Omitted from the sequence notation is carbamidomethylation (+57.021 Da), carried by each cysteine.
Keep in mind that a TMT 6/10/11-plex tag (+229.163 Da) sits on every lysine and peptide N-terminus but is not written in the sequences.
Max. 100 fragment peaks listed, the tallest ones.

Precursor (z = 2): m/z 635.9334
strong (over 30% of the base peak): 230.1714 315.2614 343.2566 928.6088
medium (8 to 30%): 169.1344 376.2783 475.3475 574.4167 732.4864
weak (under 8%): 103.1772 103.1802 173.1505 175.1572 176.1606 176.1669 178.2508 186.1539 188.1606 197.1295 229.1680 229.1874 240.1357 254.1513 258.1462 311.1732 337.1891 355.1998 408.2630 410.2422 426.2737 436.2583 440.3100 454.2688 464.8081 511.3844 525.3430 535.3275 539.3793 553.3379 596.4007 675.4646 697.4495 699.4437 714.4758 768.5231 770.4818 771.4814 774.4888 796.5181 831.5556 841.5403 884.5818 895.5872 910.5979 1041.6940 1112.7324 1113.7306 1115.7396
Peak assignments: 169.1344 PV-28 internal; 197.1295 PV internal; 230.1714 cleaved tag; 240.1357 VGT-18 internal; 254.1513 PVG internal; 258.1462 VGT internal; 315.2614 a1; 343.2566 b1; 355.1998 PVGT internal; 376.2783 y1; 440.3100 b2; 454.2688 PVGTV internal; 464.8081 y7^2; 475.3475 y2; 511.3844 a3; 539.3793 b3; 553.3379 PVGTVV internal; 574.4167 y3; 596.4007 b4; 675.4646 y4; 697.4495 b5; 714.4758 y5-18; 732.4864 y5; 768.5231 a6; 796.5181 b6; 831.5556 y6; 895.5872 b7; 910.5979 y7-18; 928.6088 y7
Proposed peptide: IPVGTVVK, high, 99%
Mass error: +7.6 ppm | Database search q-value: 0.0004 | Precursor neutral mass: 1269.852 Da | Order taken from the database: none

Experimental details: Derived from Desulfitobacterium hafniense DCB-2. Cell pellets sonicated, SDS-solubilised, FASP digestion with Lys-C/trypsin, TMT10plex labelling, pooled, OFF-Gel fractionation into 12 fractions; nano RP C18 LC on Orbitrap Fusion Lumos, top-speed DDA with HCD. Experimental condition: strain: DCB-2; material: cells; extract: OFF-Gel peptide fraction; fraction: 12. Digestion: trypsin. Fragmentation by HCD; spectra measured on Orbitrap Fusion Lumos.